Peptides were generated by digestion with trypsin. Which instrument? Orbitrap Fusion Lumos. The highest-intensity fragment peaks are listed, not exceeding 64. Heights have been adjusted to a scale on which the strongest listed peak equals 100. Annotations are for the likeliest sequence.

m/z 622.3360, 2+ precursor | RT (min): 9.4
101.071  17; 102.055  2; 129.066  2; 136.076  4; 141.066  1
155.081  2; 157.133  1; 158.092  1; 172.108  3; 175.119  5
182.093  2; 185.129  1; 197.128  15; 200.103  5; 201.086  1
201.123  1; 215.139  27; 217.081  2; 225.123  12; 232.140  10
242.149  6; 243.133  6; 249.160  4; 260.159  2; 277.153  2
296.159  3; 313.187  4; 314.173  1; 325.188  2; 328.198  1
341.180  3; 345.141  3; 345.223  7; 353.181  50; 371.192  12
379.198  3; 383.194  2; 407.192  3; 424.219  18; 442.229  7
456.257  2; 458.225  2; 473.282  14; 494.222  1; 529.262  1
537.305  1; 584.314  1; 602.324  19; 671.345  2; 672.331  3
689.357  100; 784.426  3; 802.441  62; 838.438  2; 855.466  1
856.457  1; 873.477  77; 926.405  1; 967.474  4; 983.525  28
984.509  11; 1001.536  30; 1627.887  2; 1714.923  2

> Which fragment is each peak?
175.119,y1
232.140,y2
345.223,y3
473.282,y4
602.324,y5
689.357,y6
802.441,y7
873.477,y8
1001.536,y9
243.133,b2
371.192,b3
442.229,b4
158.092,y1-NH3
328.198,y3-NH3
456.257,y4-NH3
584.314,y5-H2O
671.345,y6-H2O
672.331,y6-NH3
784.426,y7-H2O
855.466,y8-H2O
856.457,y8-NH3
983.525,y9-H2O
984.509,y9-NH3
225.123,b2-H2O
353.181,b3-H2O
424.219,b4-H2O
537.305,b5-H2O
102.055,a1
215.139,a2
157.133,internal AL-CO
172.108,internal QA-CO
185.129,internal AL
200.103,internal QA
201.123,internal LS
217.081,internal SE
242.149,internal LQ
313.187,internal LQA
345.141,internal SEQ
458.225,internal LSEQ
101.071,Q immonium

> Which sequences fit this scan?
- ELQALSEQLGR (secure, 99%)

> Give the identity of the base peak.
m/z 689.357 is due to y6, that is, the last 6 residues (SEQLGR), charge 1+.

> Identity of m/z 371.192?
You are looking at b3 at m/z 371.192, which corresponds to the first 3 residues (ELQ), charge 1+.

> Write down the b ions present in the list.
b2, b3 and b4.